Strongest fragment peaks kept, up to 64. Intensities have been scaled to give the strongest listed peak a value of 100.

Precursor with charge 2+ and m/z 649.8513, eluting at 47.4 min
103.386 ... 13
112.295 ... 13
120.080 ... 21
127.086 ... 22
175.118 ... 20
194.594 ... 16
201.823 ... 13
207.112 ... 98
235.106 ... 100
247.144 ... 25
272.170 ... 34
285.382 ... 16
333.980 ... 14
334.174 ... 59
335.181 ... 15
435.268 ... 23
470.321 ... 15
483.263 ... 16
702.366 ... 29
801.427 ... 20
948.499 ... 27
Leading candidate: SFVFVYQRPR (confidence 90%)
Modified residues: none
Chemical formula: C62H91N17O14
Calculated mass: 1297.6931 Da
Mass error: -3.9 ppm
Bond coverage: 4 of 9
Taxon: Nitrospira moscoviensis
Residues whose order the peaks leave open: S1-F2, F4-R8
Annotation:
  175.12 y1
  272.17 y2
  483.26 y7^2
  235.11 b2
  334.17 b3
  702.37 y5-NH3
  801.43 y6-NH3
  948.50 y7-NH3
  207.11 a2
  247.14 internal FV
  120.08 Imm-F

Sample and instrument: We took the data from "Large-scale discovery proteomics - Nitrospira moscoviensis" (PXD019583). The sample comes from Nitrospira moscoviensis. Sample details: run type: fraction series; strain: M-1; genome: NZ_CP011801.1; material: cells; medium: NOB mineral salts medium with nitrite; setting: membrane bioreactor, steady state; extract: soluble protein fraction, high pH reversed-phase fractionated; fraction: high pH fraction 7. Proteins were subjected to digestion with trypsin. Measurements were performed with Q Exactive as the instrument.